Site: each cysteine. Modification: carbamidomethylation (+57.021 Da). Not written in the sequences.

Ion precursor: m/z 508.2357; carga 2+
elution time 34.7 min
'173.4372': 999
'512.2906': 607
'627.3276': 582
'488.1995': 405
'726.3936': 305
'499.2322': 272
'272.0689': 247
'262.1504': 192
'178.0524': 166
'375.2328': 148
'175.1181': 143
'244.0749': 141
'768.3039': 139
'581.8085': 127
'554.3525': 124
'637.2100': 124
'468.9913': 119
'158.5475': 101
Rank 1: ECVDHLSR
Probability: 0.99
Elemental formula: C40H66N14O15S; Calculated mass: 1014.4553 Da; Precursor mass error: +1.5 ppm; Explained intensity: 51%; Bonds covered: 6 of 7; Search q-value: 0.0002; Protein match: Wings apart-like protein homolog (Wapl, Q65Z40); Protein positions: 839-846; Taxon: Mus musculus; Neutral mass: 1014.457 Da; Order not shown by the fragments: E1-C2
Annotation:
175.1181	y1
262.1504	y2
375.2328	y3
512.2906	y4
627.3276	y5
726.3936	y6
272.0689	b2-H2O
499.2322	p-H2O 2+

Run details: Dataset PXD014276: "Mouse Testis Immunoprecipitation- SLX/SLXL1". Taxonomy: Mus musculus. Sample conditions: material: testis lysate; treatment: SLX/SLXL1 antibody immunoprecipitation. Protease for the digest: trypsin. Fragmented using HCD.